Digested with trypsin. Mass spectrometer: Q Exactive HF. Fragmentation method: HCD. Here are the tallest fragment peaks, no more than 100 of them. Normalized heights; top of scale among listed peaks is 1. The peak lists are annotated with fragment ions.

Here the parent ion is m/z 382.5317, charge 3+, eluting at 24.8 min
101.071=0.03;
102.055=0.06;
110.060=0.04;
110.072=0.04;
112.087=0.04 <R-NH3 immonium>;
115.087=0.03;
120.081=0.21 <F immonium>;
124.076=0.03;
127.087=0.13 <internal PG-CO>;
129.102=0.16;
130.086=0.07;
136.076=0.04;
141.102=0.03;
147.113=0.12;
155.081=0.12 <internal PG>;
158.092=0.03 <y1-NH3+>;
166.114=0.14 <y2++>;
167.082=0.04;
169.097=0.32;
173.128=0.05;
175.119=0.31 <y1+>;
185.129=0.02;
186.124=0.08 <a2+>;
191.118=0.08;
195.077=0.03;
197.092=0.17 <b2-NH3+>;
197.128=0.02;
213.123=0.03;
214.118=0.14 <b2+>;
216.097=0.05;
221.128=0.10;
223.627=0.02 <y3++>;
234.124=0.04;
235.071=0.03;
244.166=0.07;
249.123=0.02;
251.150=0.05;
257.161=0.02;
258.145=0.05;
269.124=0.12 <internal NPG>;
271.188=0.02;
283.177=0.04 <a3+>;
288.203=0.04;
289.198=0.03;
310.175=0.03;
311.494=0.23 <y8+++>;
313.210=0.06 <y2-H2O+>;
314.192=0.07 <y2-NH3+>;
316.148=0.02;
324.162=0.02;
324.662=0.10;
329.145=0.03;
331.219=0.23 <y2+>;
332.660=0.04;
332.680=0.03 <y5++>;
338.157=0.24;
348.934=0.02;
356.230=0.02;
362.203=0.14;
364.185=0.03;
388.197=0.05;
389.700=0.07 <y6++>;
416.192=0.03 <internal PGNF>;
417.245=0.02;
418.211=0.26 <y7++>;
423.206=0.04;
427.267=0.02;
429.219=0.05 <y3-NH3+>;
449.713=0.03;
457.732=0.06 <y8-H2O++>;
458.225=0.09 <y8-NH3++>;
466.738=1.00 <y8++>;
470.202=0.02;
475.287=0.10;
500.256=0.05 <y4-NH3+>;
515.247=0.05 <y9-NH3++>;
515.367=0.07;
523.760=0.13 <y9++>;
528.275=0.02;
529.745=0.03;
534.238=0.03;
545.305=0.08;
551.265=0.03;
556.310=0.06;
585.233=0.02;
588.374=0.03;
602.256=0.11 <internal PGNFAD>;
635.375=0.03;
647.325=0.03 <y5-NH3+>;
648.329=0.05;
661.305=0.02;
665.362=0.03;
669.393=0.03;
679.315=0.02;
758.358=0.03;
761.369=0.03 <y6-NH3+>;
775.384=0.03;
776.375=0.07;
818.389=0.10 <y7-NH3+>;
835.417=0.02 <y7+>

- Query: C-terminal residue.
  Arginine (R)

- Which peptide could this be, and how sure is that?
    VNPGNFADRR (99%)